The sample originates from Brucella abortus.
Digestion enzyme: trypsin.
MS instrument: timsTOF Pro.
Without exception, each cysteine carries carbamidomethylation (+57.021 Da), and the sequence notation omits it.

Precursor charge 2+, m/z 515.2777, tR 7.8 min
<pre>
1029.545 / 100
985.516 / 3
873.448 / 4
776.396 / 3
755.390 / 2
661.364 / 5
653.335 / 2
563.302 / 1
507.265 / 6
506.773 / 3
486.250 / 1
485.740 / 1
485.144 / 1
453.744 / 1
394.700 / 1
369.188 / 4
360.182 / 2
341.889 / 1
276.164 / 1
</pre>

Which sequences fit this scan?
RPDVGQTTR [very strong]

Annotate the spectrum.
y2: 276.164
y3-17: 360.182
b3: 369.188
b5-18: 507.265
b6: 653.335
y6: 661.364
y7: 776.396
y8: 873.448
parent: 1029.545

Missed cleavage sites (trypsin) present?
No missed cleavages.

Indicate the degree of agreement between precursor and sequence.
Expected m/z 515.2754; deviation +4.4 ppm.

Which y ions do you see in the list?
y2, y6, y7 and y8.